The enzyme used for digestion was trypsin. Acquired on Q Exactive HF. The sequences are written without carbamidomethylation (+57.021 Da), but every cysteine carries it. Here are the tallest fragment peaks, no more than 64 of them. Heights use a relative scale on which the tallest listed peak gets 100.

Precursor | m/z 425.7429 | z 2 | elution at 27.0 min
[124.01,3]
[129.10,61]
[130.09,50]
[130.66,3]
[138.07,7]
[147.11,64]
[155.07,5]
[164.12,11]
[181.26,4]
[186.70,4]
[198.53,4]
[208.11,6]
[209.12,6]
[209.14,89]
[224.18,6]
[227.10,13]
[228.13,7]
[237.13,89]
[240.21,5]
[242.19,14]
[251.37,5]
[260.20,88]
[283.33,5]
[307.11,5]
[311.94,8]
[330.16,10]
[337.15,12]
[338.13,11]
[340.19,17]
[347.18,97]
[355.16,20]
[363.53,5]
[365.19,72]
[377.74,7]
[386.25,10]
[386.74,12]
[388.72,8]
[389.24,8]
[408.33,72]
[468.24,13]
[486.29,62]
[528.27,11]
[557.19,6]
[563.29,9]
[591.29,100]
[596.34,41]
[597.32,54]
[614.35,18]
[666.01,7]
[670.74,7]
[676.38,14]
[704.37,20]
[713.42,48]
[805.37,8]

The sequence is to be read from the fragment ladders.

The precursor ion at m/z 425.7429 carries charge 2+, so its neutral mass is 849.471 Da.

y ladder from the C-terminus, baseline water + proton = 19.018:
y1 147.11: +128.09 = K
y2 260.20: +113.09 = L/I
y3 389.24: +129.04 = E
y4 486.29: +97.05 = P
y5 614.35: +128.06 = Q
y6 713.42: +99.07 = V
What is left from the last y ion to MH+: 137.06 = H

b ions: N-terminus first, starting mass one proton (1.007):
b2 237.13: +236.12 = tentatively H + V, order unknown
b3 365.19: +128.06 = Q
b5 591.29: +226.10 = tentatively E + P, order unknown
b6 704.37: +113.08 = L/I
Taking water and the last b ion from MH+ leaves 128.10 = K

The matching sequence is HVQPELK, which has a calculated mass of 849.471 Da. The masses do not tell L from I, so that choice is not read from the ladders.

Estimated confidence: 99%
Fragment assignments: y1 = 147.11, y2 = 260.20, y3 = 389.24, y4 = 486.29, y5 = 614.35, y6 = 713.42, b2 = 237.13, b3 = 365.19, b5 = 591.29, b6 = 704.37, y1-H2O = 129.10, y1-NH3 = 130.09, y2-H2O = 242.19, y5-H2O = 596.34, y5-NH3 = 597.32, b3-H2O = 347.18, a2 = 209.14, a5 = 563.29, a6 = 676.38, int(PE) = 227.10, int(VQ) = 228.13, int(QPE-H2O) = 337.15, int(PEL) = 340.19, int(QPE) = 355.16, int(QPEL) = 468.24